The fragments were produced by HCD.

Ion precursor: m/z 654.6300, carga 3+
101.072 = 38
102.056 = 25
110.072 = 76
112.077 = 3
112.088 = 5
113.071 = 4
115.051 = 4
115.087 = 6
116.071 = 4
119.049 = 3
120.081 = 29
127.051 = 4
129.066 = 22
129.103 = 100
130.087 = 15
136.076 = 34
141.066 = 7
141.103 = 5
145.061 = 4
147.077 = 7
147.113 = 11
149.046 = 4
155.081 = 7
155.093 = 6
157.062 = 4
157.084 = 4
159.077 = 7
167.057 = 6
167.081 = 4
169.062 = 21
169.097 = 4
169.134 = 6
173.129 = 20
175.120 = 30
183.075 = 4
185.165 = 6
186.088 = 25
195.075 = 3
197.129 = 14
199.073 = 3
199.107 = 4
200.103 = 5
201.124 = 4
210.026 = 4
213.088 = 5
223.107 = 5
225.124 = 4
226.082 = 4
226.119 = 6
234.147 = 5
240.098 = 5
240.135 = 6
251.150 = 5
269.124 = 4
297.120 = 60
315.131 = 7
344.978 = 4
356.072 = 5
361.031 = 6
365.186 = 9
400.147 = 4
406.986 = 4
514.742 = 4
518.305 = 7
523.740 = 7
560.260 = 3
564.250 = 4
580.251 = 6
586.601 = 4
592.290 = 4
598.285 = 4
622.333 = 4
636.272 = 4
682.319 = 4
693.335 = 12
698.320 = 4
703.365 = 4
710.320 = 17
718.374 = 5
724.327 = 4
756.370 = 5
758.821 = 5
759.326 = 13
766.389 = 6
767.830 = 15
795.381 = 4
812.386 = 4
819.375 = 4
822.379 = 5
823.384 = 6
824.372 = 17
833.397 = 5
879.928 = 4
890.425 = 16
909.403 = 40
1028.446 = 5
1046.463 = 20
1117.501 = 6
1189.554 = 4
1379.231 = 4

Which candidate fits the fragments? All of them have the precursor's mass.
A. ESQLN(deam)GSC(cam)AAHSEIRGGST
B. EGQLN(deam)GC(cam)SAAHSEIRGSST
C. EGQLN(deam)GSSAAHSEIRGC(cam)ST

C

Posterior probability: 0.90
Assigned peaks: Q immonium (101.072), a1 (102.056), H immonium (110.072), R-NH3 immonium (112.088), a2 (159.077), b2-H2O (169.062), b3-H2O (297.120), b3 (315.131), y9-H2O++ (514.742), y9++ (523.740), y5 (580.251), y6 (693.335), y14++ (710.320), y15-H2O++ (758.821), y15-NH3++ (759.326), y15++ (767.830), y7 (822.379), y7 13C (823.384), y16++ (824.372), y8 (909.403), y9-H2O (1028.446), y9 (1046.463), y10 (1117.501)